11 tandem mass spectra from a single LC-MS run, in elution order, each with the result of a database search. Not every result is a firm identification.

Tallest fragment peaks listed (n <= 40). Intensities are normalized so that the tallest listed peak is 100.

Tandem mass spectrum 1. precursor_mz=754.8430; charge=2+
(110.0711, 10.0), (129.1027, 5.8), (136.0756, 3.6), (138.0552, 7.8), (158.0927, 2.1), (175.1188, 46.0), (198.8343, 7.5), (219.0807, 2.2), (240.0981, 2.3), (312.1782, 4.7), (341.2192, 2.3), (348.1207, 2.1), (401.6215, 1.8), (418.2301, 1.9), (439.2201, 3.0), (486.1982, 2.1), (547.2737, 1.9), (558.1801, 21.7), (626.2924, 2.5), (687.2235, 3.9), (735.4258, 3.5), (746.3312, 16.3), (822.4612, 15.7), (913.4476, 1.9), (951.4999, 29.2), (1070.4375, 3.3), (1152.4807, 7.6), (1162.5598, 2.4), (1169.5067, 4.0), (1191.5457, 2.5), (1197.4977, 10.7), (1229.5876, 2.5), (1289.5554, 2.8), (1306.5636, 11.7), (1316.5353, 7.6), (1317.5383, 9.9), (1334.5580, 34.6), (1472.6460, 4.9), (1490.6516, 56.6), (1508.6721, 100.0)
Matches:
1. QEYDESGPGIVHR and a sodium ion in place of a proton (+21.982 Da), position not fixed by the fragments (90%)
Neutral mass: 1507.671 Da
Peak assignments: 110.0711 immonium H, 136.0756 immonium Y, 158.0927 y1-NH3, 175.1188 y1, 312.1782 y2, 558.1801 b4, 687.2235 b5, 735.4258 y7, 746.3312 precursor-NH3++, 822.4612 y8, 951.4999 y9, 1169.5067 a11, 1197.4977 b11, 1229.5876 y11, 1306.5636 a12, 1317.5383 b12-NH3, 1334.5580 b12, 1508.6721 precursor

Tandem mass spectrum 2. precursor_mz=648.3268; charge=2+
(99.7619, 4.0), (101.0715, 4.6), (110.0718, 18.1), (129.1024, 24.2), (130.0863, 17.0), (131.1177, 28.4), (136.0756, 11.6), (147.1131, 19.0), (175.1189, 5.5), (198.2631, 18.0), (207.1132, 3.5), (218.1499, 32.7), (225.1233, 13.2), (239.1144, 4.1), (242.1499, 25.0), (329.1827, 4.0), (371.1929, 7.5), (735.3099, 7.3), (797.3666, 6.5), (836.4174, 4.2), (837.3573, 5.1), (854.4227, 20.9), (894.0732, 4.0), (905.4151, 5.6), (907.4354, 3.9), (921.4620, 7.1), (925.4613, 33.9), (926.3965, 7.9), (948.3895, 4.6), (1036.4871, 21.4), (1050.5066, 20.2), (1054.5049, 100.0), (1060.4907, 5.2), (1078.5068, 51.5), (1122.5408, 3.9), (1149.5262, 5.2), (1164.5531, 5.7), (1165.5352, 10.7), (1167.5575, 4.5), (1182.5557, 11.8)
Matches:
1. IQEAGTEVVEAK with a sodium ion in place of a proton (+21.982 Da); the site is not settled (90%)
Source protein: Malate dehydrogenase (G4VBJ0) | Neutral mass: 1294.639 Da
Peak assignments: 101.0715 immonium Q, 129.1024 y1-H2O, 130.0863 y1-NH3, 147.1131 y1, 218.1499 y2, 225.1233 b2-NH3, 242.1499 b2, 371.1929 b3, 836.4174 y8-H2O, 854.4227 y8, 925.4613 y9, 1036.4871 y10-H2O, 1050.5066 a10, 1054.5049 y10, 1060.4907 b10-H2O, 1078.5068 b10, 1164.5531 y11-H2O, 1165.5352 y11-NH3, 1182.5557 y11

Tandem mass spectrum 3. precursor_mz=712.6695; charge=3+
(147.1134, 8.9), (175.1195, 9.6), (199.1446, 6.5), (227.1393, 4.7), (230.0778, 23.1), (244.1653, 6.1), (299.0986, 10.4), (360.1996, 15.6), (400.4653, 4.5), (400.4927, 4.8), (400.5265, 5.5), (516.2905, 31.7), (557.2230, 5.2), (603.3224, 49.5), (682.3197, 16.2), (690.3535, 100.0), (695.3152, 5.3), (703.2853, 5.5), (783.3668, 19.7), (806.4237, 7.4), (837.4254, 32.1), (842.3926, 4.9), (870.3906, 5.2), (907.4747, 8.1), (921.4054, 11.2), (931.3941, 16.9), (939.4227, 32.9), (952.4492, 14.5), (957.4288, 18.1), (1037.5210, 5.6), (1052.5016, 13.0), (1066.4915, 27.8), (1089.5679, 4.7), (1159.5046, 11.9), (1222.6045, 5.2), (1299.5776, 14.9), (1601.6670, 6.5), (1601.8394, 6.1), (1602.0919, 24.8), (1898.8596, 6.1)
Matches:
1. [Carbamidomethyl]-LTGSHETSSINDFSSGVANR (70%)
2. LTGSH[Carbamidomethyl]ETSSINDFSSGVANR (5%)
These differ only in where the modification sits.
Neutral mass: 2134.987 Da
Peak assignments, taking the likeliest candidate: 175.1195 y1, 230.0778 internal ND, 244.1653 a2, 360.1996 y3, 516.2905 y5, 603.3224 y6, 682.3197 b6, 690.3535 y7, 783.3668 b7, 837.4254 y8, 870.3906 b8, 939.4227 b9-H2O, 952.4492 y9, 957.4288 b9, 1052.5016 b10-H2O, 1066.4915 y10, 1299.5776 b12

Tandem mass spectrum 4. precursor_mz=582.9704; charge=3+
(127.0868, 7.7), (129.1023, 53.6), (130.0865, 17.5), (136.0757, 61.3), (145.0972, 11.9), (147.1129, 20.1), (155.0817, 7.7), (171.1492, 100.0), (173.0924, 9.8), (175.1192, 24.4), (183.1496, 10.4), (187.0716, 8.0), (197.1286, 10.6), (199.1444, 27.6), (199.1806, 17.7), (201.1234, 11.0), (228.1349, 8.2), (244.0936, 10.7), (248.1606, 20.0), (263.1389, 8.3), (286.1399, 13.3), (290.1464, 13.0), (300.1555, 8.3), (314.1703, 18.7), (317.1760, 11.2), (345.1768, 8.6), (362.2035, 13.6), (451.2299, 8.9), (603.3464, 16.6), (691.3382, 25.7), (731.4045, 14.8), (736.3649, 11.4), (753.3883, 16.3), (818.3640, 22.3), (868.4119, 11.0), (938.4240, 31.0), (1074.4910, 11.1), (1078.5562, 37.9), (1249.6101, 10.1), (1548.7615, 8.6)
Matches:
1. VVDALGNPIDGAGAINTK plus a sodium ion in place of a proton (+21.982 Da), site not determined (90%)
Source protein: ATP synthase subunit alpha (G4VLJ0) | Neutral mass: 1745.889 Da
Peak assignments: 129.1023 y1-H2O, 130.0865 y1-NH3, 147.1129 y1, 171.1492 a2, 173.0924 y3-NH3++, 187.0716 internal DA, 199.1444 b2, 228.1349 internal IN, 248.1606 y2, 286.1399 internal VDA, 300.1555 internal DAL, 314.1703 b3, 345.1768 y3-NH3, 362.2035 y3, 603.3464 y6, 731.4045 y8, 868.4119 y9, 1078.5562 y11, 1249.6101 y13, 1548.7615 y16

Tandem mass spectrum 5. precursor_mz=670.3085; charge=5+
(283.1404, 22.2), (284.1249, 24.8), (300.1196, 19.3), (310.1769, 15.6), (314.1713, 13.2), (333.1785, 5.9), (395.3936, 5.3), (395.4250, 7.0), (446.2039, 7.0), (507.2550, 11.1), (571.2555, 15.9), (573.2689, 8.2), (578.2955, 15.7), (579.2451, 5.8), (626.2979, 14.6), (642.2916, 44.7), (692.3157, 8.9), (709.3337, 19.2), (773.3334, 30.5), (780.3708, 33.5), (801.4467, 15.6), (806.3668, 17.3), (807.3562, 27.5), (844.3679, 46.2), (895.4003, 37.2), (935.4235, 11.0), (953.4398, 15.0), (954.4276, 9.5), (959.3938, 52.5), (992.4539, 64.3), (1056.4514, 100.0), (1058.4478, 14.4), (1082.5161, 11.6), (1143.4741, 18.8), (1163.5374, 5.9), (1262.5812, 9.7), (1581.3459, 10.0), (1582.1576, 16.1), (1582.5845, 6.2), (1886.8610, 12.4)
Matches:
1. N[Deamidated]GKYDLDFKNPHSAESTWLSPDAMANM[Oxidation]YK (95%)
Mass error: +4.5 ppm | Neutral mass: 3346.506 Da
Peak assignments: 283.1404 b3-H2O, 284.1249 b3-NH3, 300.1196 internal SPD, 310.1769 y2, 446.2039 b4-H2O, 507.2550 y4-CH4SO, 571.2555 y4, 573.2689 b15+++, 578.2955 y5-CH4SO, 579.2451 b5, 642.2916 y5, 692.3157 b6, 709.3337 y6-CH4SO, 773.3334 y6, 780.3708 y7-CH4SO, 807.3562 b7, 844.3679 y7, 895.4003 y8-CH4SO, 953.4398 b17++, 954.4276 b8, 959.3938 y8, 992.4539 y9-CH4SO, 1056.4514 y9, 1082.5161 b9, 1143.4741 y10, 1262.5812 y22-NH3++

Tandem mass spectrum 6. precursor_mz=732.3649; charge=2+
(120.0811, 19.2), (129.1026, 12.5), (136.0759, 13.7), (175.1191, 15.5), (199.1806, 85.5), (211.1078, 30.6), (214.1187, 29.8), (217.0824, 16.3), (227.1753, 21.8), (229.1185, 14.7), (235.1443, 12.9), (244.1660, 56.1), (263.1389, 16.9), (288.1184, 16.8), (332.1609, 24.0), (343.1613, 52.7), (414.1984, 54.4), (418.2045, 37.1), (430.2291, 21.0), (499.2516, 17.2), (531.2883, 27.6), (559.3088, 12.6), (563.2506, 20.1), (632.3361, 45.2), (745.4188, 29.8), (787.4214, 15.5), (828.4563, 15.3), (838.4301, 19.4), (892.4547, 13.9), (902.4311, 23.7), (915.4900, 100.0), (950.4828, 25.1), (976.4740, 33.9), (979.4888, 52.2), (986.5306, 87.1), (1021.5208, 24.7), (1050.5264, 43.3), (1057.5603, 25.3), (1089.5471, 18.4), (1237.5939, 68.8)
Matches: unknown
Neutral mass: 1462.715 Da

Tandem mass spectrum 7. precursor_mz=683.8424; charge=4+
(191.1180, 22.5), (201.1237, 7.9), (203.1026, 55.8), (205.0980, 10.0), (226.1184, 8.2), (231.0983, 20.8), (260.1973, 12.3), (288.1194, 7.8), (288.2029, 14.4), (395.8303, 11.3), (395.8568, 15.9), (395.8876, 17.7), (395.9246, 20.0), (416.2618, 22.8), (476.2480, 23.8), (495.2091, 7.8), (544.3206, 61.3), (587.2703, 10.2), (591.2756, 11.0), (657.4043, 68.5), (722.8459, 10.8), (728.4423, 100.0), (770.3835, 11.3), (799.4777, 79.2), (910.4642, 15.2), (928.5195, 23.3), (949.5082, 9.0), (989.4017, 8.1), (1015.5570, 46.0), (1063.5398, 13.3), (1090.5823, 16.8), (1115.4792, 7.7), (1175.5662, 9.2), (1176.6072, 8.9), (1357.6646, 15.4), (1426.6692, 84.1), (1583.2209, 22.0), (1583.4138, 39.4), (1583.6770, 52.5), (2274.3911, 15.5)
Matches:
1. IAN[Deamidated]EAHGHVGADLASLC[Carbamidomethyl]SEAALQQIR (75%)
Neutral mass: 2731.340 Da
Peak assignments: 201.1237 internal SL, 288.1194 internal SEA, 288.2029 y2, 416.2618 y3, 544.3206 y4, 587.2703 b12++, 657.4043 y5, 722.8459 b15++, 728.4423 y6, 770.3835 b16-H2O++, 799.4777 y7, 928.5195 y8, 1015.5570 y9, 1426.6692 b15-H2O

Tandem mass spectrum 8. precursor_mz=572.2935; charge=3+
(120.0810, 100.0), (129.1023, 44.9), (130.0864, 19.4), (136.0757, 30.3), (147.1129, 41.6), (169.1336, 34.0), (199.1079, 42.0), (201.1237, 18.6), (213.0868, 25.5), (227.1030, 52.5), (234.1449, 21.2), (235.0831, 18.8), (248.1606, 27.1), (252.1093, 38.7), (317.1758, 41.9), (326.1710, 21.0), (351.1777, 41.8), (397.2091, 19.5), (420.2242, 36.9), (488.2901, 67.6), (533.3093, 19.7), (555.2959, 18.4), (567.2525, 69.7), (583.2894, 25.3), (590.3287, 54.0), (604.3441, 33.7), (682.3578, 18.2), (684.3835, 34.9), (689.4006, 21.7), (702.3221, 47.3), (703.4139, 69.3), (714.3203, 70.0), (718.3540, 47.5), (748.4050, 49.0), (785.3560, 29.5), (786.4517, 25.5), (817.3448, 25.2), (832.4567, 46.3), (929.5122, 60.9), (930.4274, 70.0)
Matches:
1. NHVTDFAPEVAWVTK as its M+1 isotope (99%)
Source protein: Proline--tRNA ligase (A0A3Q0KMZ1) | Neutral mass: 1713.859 Da (M+1 peak)
Peak assignments: 120.0810 immonium F, 129.1023 y1-H2O, 130.0864 y1-NH3, 147.1129 y1, 199.1079 internal PE-CO, 201.1237 internal VT, 227.1030 internal PE, 235.0831 b2-NH3, 248.1606 y2, 252.1093 b2, 326.1710 internal PEV, 351.1777 b3, 397.2091 internal APEV, 533.3093 y4, 567.2525 b5, 583.2894 internal PEVAW, 604.3441 y5, 682.3578 internal PEVAWV, 703.4139 y6, 714.3203 b6, 785.3560 b7, 832.4567 y7, 929.5122 y8

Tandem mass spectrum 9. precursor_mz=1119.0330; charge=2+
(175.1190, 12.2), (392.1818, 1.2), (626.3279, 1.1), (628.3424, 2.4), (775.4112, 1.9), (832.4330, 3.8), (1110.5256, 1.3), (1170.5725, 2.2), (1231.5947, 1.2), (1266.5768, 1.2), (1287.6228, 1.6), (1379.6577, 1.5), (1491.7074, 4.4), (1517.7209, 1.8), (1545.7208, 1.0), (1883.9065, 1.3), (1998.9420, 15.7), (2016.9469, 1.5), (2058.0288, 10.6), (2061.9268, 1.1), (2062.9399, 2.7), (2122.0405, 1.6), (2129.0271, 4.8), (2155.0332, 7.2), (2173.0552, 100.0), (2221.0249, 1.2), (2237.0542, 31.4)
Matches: unidentified
Neutral mass: 2236.051 Da

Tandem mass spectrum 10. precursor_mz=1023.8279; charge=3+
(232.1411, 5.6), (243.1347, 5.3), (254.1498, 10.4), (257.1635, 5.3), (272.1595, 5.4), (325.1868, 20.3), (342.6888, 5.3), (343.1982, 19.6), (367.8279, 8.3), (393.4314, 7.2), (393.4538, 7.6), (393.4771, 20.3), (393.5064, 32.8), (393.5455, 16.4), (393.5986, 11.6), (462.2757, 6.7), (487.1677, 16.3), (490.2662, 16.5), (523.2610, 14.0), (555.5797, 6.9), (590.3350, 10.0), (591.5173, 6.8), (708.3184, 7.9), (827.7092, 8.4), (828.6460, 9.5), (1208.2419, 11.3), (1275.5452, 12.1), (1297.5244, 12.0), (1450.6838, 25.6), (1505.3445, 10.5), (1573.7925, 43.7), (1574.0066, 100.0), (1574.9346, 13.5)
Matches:
1. [Carbamidomethyl]-ITAFVPNDGC[Carbamidomethyl]LNFIEENDEVLVSGFGR (40%)
Neutral mass: 3068.462 Da
Peak assignments: 232.1411 y2, 254.1498 b2-H2O, 272.1595 b2, 325.1868 b3-H2O, 343.1982 b3, 490.2662 b4, 523.2610 y5, 1450.6838 y13

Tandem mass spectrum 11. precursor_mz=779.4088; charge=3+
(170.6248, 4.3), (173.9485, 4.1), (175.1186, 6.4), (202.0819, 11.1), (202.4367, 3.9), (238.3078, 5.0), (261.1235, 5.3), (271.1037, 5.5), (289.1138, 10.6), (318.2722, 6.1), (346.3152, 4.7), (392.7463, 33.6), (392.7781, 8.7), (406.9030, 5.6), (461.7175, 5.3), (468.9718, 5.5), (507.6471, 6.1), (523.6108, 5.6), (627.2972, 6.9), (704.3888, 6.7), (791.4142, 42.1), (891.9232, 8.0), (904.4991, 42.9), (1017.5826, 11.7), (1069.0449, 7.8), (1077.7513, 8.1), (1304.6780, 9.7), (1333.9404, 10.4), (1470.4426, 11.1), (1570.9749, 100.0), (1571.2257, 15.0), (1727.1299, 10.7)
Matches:
1. SNSIISATEAAC[Carbamidomethyl]LLLSVDETIK as its M+1 isotope (90%)
Source protein: T-complex protein 1 subunit eta (A0A3Q0KPW4) | Neutral mass: 2335.205 Da (M+1 peak)
Peak assignments: 202.0819 b2, 271.1037 b3-H2O, 289.1138 b3, 704.3888 y6, 791.4142 y7, 904.4991 y8, 1017.5826 y9

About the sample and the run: Derived from Schistosoma mansoni. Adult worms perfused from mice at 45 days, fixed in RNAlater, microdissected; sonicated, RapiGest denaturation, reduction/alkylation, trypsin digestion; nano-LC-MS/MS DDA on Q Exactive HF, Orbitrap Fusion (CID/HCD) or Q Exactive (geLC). Recorded for this sample: material: esophageal fragment; time: adult, 45 days after mouse infection. The proteins had been digested by trypsin.